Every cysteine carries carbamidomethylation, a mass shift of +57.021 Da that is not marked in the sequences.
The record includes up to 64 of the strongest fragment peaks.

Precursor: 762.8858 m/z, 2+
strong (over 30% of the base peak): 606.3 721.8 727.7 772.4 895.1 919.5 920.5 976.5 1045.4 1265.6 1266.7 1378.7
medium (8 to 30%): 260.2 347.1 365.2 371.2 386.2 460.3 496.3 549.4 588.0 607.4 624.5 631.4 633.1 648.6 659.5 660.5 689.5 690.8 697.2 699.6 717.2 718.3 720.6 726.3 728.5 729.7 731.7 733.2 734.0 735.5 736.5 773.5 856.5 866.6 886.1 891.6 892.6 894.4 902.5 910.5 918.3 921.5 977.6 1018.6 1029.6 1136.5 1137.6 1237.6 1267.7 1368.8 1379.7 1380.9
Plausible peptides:
- RPQNYLFGCELK: 99%
Modifications: only the fixed ones
Formula: C68H105N19O19S
Mass error: +1.0 ppm
Bond coverage: 9 of 11
Protein's organism: Homo sapiens
Observed mass: 1523.757 Da
Cleavage: one end was not made by the enzyme
Stretches of unproven order: P2-N4
Peak labels:
y2	260.2
y4	549.4
y5	606.3
y7	866.6
y8	1029.6
y11	1368.8
b4	496.3
b5	659.5
b6	772.4
b7	919.5
b8	976.5
b9	1136.5
b10	1265.6
b11	1378.7
b3-NH3	365.2
b7-NH3	902.5
a5	631.4
a7	891.6
a10	1237.6
y5 iso1	607.4
b5 iso1	660.5
b6 iso1	773.5
b7 iso1	920.5
b8 iso1	977.6
b10 iso1	1266.7
b11 iso1	1379.7

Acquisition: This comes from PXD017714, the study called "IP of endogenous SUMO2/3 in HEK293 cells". The sample was prepared from Homo sapiens. Conditions of this sample: strain: HEK293 Flp-In T-REx; material: cells; genotype: tetracycline-inducible BirA*-glucocorticoid receptor (wild type GR); extract: normal mouse IgG immunoprecipitation (control). The proteins were cleaved with trypsin. Note that the data were acquired on LTQ Orbitrap Elite with CID fragmentation. Fragments were measured at unit resolution, so match them within 0.5 m/z.